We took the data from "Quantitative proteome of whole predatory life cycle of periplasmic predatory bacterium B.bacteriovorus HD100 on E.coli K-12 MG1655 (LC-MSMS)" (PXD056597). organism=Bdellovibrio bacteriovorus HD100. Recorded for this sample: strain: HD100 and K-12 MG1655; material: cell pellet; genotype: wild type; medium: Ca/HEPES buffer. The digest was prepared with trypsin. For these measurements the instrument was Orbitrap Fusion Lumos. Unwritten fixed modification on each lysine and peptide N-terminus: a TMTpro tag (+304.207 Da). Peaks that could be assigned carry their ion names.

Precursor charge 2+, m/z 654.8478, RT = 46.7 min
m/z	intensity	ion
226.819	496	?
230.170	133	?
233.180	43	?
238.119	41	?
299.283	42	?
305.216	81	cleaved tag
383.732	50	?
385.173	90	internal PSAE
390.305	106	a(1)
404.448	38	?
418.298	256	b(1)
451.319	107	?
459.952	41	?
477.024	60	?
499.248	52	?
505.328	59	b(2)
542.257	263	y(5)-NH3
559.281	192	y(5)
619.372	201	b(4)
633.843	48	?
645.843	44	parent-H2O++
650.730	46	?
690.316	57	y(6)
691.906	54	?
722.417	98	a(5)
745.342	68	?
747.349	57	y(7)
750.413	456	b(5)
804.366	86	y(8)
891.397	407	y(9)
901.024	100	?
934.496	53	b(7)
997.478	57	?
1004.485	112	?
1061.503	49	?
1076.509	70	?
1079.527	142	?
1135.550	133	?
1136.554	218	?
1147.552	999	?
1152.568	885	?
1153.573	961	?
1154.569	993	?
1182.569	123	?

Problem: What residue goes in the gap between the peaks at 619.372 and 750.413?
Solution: Delta = 131.041; match: methionine (M) (residue mass 131.040).

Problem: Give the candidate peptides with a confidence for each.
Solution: {"LSGGMPSAER": "99%"}

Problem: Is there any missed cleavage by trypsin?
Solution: No site was missed.

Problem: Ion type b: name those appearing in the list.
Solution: b1, b2, b4, b5 and b7.

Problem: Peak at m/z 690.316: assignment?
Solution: m/z 690.316: y(6), the last 6 residues (MPSAER), charge 1+.

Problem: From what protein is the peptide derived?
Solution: Uncharacterized protein (Bd3018, Q6MIX7), residues 176 to 185.